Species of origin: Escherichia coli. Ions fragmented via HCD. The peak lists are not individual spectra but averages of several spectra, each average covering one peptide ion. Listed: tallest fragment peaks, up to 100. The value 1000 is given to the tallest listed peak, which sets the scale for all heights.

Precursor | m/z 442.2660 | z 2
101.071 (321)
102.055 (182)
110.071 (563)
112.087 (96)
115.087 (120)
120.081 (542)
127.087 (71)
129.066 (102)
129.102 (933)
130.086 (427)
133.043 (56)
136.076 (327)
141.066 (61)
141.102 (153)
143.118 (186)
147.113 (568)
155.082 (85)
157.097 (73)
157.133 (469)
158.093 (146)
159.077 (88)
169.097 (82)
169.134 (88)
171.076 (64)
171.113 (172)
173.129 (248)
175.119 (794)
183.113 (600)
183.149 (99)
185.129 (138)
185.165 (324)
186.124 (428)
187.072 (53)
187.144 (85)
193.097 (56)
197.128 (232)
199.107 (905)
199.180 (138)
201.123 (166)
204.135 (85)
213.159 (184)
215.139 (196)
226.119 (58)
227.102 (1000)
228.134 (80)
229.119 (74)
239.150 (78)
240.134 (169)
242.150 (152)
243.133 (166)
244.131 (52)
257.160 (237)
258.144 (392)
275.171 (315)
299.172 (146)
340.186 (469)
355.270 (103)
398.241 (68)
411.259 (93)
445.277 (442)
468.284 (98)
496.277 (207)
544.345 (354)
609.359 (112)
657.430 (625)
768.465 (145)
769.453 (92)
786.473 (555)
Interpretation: PELVGIQK - 99%
Calculated mass: 882.5175 Da | Intensity explained: 50% | Protein's organism: Escherichia coli | Order not shown by the fragments: none
Peak identities:
- Q immonium, 101.071
- E immonium, 102.055
- y(1)-18, 129.102
- y(1)-17, 130.086
- y(1), 147.113
- a(2), 199.107
- b(2), 227.102
- y(2)-18, 257.160
- y(2)-17, 258.144
- y(2), 275.171
- internal GIQ, 299.172
- b(3), 340.186
- internal VGIQ, 398.241
- y(4), 445.277
- a(5), 468.284
- b(5), 496.277
- y(5), 544.345
- b(6), 609.359
- y(6), 657.430
- y(7)-18, 768.465
- y(7), 786.473